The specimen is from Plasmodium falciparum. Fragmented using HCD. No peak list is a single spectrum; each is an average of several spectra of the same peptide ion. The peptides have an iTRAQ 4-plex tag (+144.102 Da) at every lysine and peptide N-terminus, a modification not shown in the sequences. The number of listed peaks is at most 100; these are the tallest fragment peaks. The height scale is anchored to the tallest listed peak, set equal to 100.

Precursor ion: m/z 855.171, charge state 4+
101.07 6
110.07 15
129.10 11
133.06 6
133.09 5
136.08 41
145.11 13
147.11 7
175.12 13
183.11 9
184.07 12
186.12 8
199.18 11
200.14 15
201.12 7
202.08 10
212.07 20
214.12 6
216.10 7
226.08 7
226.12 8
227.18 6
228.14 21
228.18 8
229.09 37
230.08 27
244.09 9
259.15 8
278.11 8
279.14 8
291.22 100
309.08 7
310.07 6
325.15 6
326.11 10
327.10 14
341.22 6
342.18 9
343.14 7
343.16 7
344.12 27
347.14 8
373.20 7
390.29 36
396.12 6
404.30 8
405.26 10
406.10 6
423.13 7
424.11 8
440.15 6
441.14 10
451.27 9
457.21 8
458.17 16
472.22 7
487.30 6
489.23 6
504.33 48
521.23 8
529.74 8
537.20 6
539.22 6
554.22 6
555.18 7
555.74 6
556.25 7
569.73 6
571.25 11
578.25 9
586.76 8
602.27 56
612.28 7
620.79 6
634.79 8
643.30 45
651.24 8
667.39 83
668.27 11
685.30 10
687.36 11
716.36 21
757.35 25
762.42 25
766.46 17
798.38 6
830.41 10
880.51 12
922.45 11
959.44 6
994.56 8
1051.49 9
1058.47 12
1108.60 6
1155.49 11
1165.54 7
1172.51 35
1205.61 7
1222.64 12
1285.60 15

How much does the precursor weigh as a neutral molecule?
Computed: 3416.655 Da. Method: (m/z − 1.00728) × 4.

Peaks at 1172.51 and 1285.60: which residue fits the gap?
They sit 113.09 apart, and that matches leucine or isoleucine (L/I) (residue mass 113.08).

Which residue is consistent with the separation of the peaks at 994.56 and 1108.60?
Subtraction gives 114.04, which matches the residue mass of asparagine (N) (114.04).

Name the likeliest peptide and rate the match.
NNDNINNDNIIINNDNNINNNNVYNVK
Match probability: 0.99

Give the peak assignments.
291.22 = y1, 390.29 = y2, 504.33 = y3, 667.39 = y4, 766.46 = y5, 880.51 = y6, 994.56 = y7, 1108.60 = y8, 1222.64 = y9, 259.15 = b1, 373.20 = b2, 602.27 = b4, 1058.47 = b8, 1172.51 = b9, 1285.60 = b10, 487.30 = y3-NH3, 1205.61 = y9-NH3, 1155.49 = b9-NH3, 341.22 = int. NII, 342.18 = int. NIN, 343.14 = int. NNN, 343.16 = int. DNI, 344.12 = int. NDN, 457.21 = int. NDNI, 458.17 = int. NNDN, 136.08 = imm(Y), 145.11 = tag ion

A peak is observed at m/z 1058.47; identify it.
The peak at m/z 1058.47 belongs to b8, i.e. the first 8 residues (NNDNINND), charge 1+.